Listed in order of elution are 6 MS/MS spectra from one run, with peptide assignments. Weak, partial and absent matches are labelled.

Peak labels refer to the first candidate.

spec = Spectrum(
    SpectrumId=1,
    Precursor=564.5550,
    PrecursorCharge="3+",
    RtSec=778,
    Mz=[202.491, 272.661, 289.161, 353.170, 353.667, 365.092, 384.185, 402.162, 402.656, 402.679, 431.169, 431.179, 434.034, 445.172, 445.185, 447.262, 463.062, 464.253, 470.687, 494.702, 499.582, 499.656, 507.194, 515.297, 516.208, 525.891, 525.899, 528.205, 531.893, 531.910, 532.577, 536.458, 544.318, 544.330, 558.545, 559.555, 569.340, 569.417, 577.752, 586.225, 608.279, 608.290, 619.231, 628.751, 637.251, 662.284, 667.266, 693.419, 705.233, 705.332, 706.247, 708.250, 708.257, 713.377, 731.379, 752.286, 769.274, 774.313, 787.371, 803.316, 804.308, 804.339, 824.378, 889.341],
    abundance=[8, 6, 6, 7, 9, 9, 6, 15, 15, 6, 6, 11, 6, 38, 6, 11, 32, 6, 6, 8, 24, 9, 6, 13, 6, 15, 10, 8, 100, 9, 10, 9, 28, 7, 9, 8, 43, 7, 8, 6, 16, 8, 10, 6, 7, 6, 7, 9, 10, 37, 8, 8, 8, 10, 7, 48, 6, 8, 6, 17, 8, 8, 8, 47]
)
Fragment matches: 619.231 is y5, 706.247 is y6, 803.316 is y7, 402.162 is y7^2+, 470.687 is y8^2+, 528.205 is y9^2+, 637.251 is b5, 752.286 is b6, 889.341 is b7, 445.172 is b7^2+, 608.279 is y6-H3PO4, 705.332 is y7-H3PO4, 353.170 is y7-H3PO4^2+, 628.751 is b12-H3PO4^2+, 531.893 is precursor-H3PO4^3+, 558.545 is precursor-H2O^3+
Potential peptides:
- DRDYSDHPSGGS[Phospho]YR - fairly confident
- DRDYSDHPS[Phospho]GGSYR - doubtful
Positional isomers that this scan does not fully resolve.
PTMs: phosphorylation on S12
Calculated monoisotopic mass: 1690.6373 Da
Precursor neutral mass: 1690.643 Da
Residues whose order the peaks leave open: D1-S5, G10-R14

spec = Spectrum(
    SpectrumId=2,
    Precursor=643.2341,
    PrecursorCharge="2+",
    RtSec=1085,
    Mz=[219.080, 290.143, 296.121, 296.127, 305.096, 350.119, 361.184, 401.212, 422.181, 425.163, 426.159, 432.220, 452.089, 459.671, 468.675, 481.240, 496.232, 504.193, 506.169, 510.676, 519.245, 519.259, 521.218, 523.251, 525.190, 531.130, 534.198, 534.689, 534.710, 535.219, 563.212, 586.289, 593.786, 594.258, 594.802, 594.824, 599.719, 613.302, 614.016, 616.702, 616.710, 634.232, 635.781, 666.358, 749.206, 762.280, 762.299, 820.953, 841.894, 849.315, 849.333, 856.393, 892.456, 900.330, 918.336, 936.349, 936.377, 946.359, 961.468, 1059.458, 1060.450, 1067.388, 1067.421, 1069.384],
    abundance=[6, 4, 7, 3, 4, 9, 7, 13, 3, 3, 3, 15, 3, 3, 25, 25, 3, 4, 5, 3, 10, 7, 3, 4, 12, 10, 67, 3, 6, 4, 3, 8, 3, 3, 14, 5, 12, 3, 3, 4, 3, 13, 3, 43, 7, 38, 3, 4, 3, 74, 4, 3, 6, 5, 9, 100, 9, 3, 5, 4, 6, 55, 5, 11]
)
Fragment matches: 290.143 is y2, 361.184 is y3, 432.220 is y4, 519.259 is y5, 762.280 is y6, 849.315 is y7, 425.163 is y7^2+, 936.349 is y8, 468.675 is y8^2+, 1067.388 is y9, 534.198 is y9^2+, 599.719 is y10^2+, 219.080 is b2, 350.119 is b3, 918.336 is y8-H2O, 459.671 is y8-H2O^2+, 525.190 is y9-H2O^2+, 506.169 is b5-H2O, 749.206 is b6-H2O, 634.232 is precursor-H2O^2+
Potential peptides:
- SMMSSY[Phospho]SAADR - confident
PTMs: phosphorylation on Y6
Calculated monoisotopic mass: 1284.4516 Da
Precursor neutral mass: 1284.454 Da
Residues whose order the peaks leave open: D10-R11

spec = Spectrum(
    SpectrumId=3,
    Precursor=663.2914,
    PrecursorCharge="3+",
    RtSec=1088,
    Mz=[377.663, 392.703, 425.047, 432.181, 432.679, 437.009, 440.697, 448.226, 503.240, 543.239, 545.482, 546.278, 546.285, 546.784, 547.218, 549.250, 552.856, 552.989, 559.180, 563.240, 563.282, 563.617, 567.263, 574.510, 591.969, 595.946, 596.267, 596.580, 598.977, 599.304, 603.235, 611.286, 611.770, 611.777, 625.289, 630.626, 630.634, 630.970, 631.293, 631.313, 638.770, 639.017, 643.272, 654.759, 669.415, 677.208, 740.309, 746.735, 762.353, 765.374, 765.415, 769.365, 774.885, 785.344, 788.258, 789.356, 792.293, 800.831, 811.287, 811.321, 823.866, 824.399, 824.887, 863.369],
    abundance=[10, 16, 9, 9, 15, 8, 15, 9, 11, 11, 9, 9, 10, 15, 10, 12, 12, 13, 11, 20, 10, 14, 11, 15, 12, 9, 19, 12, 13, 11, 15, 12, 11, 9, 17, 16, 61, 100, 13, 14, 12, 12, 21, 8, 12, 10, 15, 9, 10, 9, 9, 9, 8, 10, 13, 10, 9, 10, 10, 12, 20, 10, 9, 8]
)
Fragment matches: 567.263 is y4, 448.226 is y7^2+, 546.285 is y9^2+, 547.218 is b9^2+, 654.759 is b11^2+, 789.356 is b13^2+, 549.250 is y4-H2O, 669.415 is y6-H3PO4, 823.866 is b14-H3PO4^2+, 630.634 is precursor-H3PO4^3+, 630.970 is precursor-H3PO4^3+ M+1
Potential peptides:
- SDQRENS[Phospho]PVQSIRS[Phospho]PK - tentative
- S[Phospho]DQRENSPVQSIRS[Phospho]PK - doubtful
Positional isomers that this scan does not fully resolve.
Precursor neutral mass: 1986.852 Da

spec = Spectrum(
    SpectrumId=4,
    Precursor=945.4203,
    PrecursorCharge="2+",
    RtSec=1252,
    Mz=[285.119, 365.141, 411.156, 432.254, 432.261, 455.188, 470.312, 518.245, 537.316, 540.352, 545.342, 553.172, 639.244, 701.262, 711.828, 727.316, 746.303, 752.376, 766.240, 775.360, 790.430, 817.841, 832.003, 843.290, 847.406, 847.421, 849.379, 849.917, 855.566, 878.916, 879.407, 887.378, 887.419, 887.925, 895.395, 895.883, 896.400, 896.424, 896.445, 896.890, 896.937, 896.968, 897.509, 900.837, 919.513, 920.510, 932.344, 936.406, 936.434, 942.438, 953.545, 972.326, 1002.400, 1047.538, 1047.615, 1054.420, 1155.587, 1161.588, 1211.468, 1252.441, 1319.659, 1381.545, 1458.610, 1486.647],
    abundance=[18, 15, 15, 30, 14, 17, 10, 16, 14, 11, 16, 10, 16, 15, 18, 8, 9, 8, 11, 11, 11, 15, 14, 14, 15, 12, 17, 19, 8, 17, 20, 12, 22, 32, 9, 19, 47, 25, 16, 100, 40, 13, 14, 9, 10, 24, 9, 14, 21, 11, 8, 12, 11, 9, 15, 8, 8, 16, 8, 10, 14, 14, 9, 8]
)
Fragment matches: 432.254 is y4, 545.342 is y5, 790.430 is y8, 1047.538 is y10, 1161.588 is y11, 1319.659 is y13, 1486.647 is y14, 843.290 is b8, 972.326 is b9, 849.379 is y16-H2O^2+, 285.119 is b3-H2O, 553.172 is b5-H2O, 1002.400 is b10-H3PO4, 896.424 is precursor-H3PO4^2+, 936.406 is precursor-H2O^2+
Potential peptides:
- SSQTS[Phospho]GTNEQSSAIVSAR - tentative
- S[Phospho]SQTSGTNEQSSAIVSAR - doubtful
- SS[Phospho]QTSGTNEQSSAIVSAR - doubtful
Positional isomers that this scan does not fully resolve.
Precursor neutral mass: 1888.826 Da

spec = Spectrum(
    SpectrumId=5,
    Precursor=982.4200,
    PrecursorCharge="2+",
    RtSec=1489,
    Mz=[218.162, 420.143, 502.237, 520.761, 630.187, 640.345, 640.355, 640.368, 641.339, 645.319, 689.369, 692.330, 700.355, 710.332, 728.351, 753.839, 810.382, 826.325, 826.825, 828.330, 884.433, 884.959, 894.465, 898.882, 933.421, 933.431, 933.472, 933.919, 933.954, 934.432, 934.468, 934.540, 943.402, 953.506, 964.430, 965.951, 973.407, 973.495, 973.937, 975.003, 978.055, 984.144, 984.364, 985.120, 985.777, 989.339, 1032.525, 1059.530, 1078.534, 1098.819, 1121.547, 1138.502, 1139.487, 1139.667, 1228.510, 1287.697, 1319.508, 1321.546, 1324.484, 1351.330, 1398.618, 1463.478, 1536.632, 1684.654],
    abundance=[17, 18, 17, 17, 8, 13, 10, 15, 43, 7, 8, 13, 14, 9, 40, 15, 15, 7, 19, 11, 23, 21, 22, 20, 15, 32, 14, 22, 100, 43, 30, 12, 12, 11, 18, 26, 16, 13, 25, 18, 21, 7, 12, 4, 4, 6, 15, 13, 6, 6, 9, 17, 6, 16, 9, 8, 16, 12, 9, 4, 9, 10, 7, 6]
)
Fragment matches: 640.345 is y6, 1138.502 is y10, 1319.508 is y11, 645.319 is b6, 826.325 is b7, 1324.484 is b11, 520.761 is y10-H3PO4^2+, 728.351 is b7-H3PO4, 1059.530 is b10-H3PO4, 1139.487 is b10-H2O, 1684.654 is b15-H2O, 933.421 is precursor-H3PO4^2+, 973.407 is precursor-H2O^2+, 933.919 is precursor-H3PO4^2+ M+1
Potential peptides:
- LESSDLT[Phospho]PPHS[Phospho]PPPSSR - fairly confident
PTMs: phosphorylation on T7 and phosphorylation on S11
Calculated monoisotopic mass: 1962.8126 Da
Precursor neutral mass: 1962.825 Da
Residues whose order the peaks leave open: L1-L6, P8-S11, P12-R17

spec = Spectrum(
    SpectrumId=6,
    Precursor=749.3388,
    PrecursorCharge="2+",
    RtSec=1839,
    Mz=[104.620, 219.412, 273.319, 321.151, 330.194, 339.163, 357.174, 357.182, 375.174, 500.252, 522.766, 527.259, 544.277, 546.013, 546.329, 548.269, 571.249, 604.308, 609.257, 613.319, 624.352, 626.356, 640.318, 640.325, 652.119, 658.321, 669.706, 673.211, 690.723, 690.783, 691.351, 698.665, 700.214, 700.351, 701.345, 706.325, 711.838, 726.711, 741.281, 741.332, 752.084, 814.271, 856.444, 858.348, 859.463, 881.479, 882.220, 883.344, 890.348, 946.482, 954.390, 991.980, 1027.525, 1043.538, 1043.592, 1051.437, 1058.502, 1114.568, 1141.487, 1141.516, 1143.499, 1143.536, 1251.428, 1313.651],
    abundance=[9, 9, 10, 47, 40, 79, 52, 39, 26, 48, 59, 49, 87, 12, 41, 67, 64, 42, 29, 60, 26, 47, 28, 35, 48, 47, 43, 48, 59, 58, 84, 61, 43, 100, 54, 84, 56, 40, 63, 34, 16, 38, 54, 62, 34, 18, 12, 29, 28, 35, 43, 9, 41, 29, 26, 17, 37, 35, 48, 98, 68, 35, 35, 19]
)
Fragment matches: 544.277 is y5, 858.348 is y7, 1141.516 is y10, 571.249 is y10^2+, 357.174 is b4, 640.325 is b7, 954.390 is b9, 1051.437 is b10, 527.259 is y5-NH3, 946.482 is y9-H3PO4, 1043.538 is y10-H3PO4, 1114.568 is y11-H3PO4, 339.163 is b4-H2O, 700.351 is precursor-H3PO4^2+
Potential peptides:
- SPTAPSVFS[Phospho]PTGNR - fairly confident
PTMs: phosphorylation on S9
Calculated monoisotopic mass: 1496.6661 Da
Precursor neutral mass: 1496.663 Da
Residues whose order the peaks leave open: S1-A4, P5-V7, F8-S9, T11-R14

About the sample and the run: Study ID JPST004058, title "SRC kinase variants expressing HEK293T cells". The sample was prepared from Homo sapiens. Experimental condition: strain: HEK293T; material: cell lysate; extract: TiO2 phosphopeptide enrichment. Digestion protease: trypsin.